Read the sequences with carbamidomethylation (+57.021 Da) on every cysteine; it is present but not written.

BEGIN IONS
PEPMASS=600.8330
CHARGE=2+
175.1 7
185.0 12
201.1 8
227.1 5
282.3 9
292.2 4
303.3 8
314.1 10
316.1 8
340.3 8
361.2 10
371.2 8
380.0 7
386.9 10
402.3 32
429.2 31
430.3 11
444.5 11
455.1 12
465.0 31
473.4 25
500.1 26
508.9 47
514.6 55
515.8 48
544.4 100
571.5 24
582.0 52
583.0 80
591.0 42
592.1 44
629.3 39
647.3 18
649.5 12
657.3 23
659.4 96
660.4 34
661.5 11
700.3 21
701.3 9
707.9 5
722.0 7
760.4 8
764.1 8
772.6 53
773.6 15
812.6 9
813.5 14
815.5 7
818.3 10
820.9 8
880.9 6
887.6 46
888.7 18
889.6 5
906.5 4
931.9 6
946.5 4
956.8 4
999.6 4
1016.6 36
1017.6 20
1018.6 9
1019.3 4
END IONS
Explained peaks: y5 = 544.4, y6 = 659.4, y7 = 772.6, y9++ = 508.9, y8 = 887.6, precursor-H2O++ = 592.1, y9 = 1016.6, y6 isotope = 660.4, y3 = 402.3, b4 = 429.2, y4 = 473.4, b6 = 657.3, y9 isotope = 1017.6, y8 isotope = 888.7, y7 isotope = 773.6, b2 = 185.0, y8++ = 444.5, b4 isotope = 430.3, b3 = 314.1, y7++ = 386.9, y2 = 303.3, y1 = 175.1, y9-NH3 = 999.6
Suggested sequence: LAEDIDAAVKR
Probability: 99%
Mods: none
Error: +0.4 ppm
Bonds covered: 9 of 10
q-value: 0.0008
Residues whose order the peaks leave open: L1-A2

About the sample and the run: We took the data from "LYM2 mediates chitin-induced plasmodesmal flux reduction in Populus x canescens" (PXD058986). Sample species: Populus tremula x Populus alba. Recorded for this sample: strain: INRA 717-1B4; material: leaf; extract: chitin bead affinity pull-down, SDS-PAGE gel slice in-gel tryptic digest. The digest was prepared with trypsin. Note that the instrument was LTQ Orbitrap Velos. Fragments were measured at unit resolution, so match them within 0.5 m/z.